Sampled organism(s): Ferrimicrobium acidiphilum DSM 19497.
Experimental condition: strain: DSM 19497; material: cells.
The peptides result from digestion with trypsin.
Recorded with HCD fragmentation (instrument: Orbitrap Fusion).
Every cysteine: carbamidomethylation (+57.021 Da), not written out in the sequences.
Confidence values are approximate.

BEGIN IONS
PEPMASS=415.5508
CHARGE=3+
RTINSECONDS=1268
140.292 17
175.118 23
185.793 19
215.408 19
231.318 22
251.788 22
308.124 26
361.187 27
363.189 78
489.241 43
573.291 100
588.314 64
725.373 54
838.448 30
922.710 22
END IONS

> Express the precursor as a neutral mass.
1243.631 Da, from (m/z − 1.00728) × 3.

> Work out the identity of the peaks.
mz,ion
175.118,y1 +R
361.187,y3 +AD
489.241,y4 +Q
588.314,y5 +V
725.373,y6 +H
363.189,y6^2+
838.448,y7 +L
573.291,y10^2+ +SGY
308.124,internal SGY

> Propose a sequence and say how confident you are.
VSGYLHVQADR - 99%

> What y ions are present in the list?
y1, y3, y4, y5, y6, y7 and y10.

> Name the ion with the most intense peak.
It is y10^2+ at m/z 573.291: the last 10 residues (SGYLHVQADR), charge 2+.

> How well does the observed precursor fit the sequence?
-0.3 ppm, based on a calculated m/z of 415.5509.

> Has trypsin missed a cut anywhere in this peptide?
No missed sites.